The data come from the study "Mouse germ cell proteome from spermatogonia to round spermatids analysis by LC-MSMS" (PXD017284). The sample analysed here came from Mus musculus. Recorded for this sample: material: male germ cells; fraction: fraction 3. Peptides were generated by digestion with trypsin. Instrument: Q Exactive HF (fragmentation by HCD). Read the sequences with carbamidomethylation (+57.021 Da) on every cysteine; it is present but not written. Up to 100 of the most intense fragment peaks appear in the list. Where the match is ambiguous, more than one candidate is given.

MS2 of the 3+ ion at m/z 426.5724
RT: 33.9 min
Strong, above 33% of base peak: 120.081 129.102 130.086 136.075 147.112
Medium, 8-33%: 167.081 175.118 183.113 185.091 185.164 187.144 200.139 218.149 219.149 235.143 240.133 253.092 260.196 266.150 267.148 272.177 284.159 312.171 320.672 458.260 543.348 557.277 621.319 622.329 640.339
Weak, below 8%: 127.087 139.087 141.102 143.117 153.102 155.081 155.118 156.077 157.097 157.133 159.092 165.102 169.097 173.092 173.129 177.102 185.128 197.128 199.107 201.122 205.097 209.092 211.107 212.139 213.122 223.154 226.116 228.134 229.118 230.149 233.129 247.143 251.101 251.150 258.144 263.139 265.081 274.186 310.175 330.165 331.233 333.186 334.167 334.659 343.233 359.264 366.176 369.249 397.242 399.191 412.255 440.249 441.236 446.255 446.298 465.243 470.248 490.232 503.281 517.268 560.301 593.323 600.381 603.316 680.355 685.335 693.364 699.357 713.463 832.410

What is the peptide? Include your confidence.
KTIDYNPSVIK, 99%

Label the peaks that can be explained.
147.112 (y1), 260.196 (y2), 359.264 (y3), 446.298 (y4), 543.348 (y5), 272.177 (y5^2), 230.149 (b2), 343.233 (b3), 458.260 (b4), 621.319 (b5), 832.410 (b7), 129.102 (y1-18), 130.086 (y1-17), 212.139 (b2-18), 213.122 (b2-17), 440.249 (b4-18), 441.236 (b4-17), 603.316 (b5-18), 593.323 (a5), 266.150 (int. PSV-18), 284.159 (int. PSV), 330.165 (int. TID), 397.242 (int. PSVI), 136.075 (immonium Y)

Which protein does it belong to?
pre-mRNA 3' end processing protein WDR33 (Wdr33, Q8K4P0), residues 55 to 65.

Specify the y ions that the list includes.
y1, y2, y3, y4 and y5.

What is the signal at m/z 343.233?
For m/z 343.233, the assignment is b3: the first 3 residues (KTI), charge 1+.